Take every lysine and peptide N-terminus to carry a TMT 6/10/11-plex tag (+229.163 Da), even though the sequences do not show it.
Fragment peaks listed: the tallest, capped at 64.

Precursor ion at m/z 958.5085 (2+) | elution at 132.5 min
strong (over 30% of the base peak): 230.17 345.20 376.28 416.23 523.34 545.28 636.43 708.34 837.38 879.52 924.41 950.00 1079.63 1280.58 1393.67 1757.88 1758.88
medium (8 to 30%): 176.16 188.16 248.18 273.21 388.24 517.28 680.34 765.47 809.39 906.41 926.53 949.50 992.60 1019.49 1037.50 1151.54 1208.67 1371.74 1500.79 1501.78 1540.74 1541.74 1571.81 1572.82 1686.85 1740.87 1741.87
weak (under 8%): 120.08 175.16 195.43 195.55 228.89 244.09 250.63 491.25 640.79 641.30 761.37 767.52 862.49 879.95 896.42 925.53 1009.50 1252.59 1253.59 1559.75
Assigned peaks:
376.28	y1
523.34	y2
636.43	y3
765.47	y4
879.52	y5
992.60	y6
1079.63	y7
1208.67	y8
1371.74	y9
1500.79	y10
1571.81	y11
345.20	b1
416.23	b2
545.28	b3
708.34	b4
837.38	b5
924.41	b6
1037.50	b7
1151.54	b8
1280.58	b9
1393.67	b10
1540.74	b11
862.49	y5-NH3
906.41	b6-H2O
1019.49	b7-H2O
388.24	a2
517.28	a3
680.34	a4
809.39	a5
896.42	a6
1009.50	a7
1252.59	a9
949.50	p-H2O 2+
950.00	p-NH3 2+
244.09	int(NE)
120.08	F immonium
230.17	tag ion
1253.59	a9 isotope
1501.78	y10 isotope
1541.74	b11 isotope
1572.82	y11 isotope
Proposed peptides:
1. DAEYESINELFK, confident, 99%
Chemical formula: C81[13C]8H136N16[15N]2O28
Monoisotopic mass: 1914.9981 Da
Bond coverage: 11 of 11
Precursor neutral mass: 1915.002 Da
Order not shown by the fragments: none

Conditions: The sample was taken from Lacticaseibacillus rhamnosus. The study compares the proteomes of naturally secreted extracellular vesicles (EVs) and artificially generated cell-derived vesicles (CDVs) from a water kefir isolate of Lactobacillus rhamnosus. The vesicle types were also compared in antioxidant and anti-inflammatory cell assays. Six samples were TMT 6-plex labelled and pooled into one LC-MS/MS run. Experimental condition: strain: BS-Pro-8 (KCTC 15876BP); material: bacterial vesicles (extracellular vesicles and cell-derived vesicles, pooled); method: TMT 6-plex, nano-LC C18, Orbitrap Exploris 480; tmt channels: extracellular vesicles and cell-derived vesicles. Protein cleavage by trypsin. Acquired with HCD fragmentation.